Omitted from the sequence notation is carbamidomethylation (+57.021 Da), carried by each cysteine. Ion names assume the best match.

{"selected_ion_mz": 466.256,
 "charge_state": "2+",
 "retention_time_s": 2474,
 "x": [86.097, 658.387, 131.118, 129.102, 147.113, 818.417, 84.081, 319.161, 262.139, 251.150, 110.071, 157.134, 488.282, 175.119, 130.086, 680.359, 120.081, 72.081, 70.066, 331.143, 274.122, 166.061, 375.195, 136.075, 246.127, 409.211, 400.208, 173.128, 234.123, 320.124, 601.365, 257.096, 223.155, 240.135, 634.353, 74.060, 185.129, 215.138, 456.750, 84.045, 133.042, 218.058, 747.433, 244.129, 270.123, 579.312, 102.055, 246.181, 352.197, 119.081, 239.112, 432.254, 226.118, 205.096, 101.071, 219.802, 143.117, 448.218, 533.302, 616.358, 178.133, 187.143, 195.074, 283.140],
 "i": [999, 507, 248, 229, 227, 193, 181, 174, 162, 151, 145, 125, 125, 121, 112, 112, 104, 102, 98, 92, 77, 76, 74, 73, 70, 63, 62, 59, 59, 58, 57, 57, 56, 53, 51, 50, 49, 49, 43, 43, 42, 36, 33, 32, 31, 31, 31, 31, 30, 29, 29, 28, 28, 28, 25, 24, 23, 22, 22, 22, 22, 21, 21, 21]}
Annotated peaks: y1 = 175.119 | y3 = 375.195 | y4 = 488.282 | y5 = 601.365 | y6 = 658.387 | y7 = 818.417 | b2 = 274.122 | b3 = 331.143 | a2 = 246.127 | imm(E-H2O) = 84.045 | imm(L/I) = 86.097 | imm(E) = 102.055 | imm(C(cam)) = 133.042
Likeliest peptide: LCGLLAER [near certain]
Mods: only the fixed ones
Molecular formula: C39H70N12O12S
Calculated mass: 930.4957 Da
Protein's organism: Homo sapiens
Neutral mass: 930.497 Da
Order not fixed by the main ion series: A6-E7

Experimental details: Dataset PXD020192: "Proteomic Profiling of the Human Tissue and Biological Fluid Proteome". Species of origin: Homo sapiens. Experimental condition: material: medulla oblongata; clinical group: normal. Digestion of the proteins employed trypsin. Acquisition: HCD on Q Exactive HF.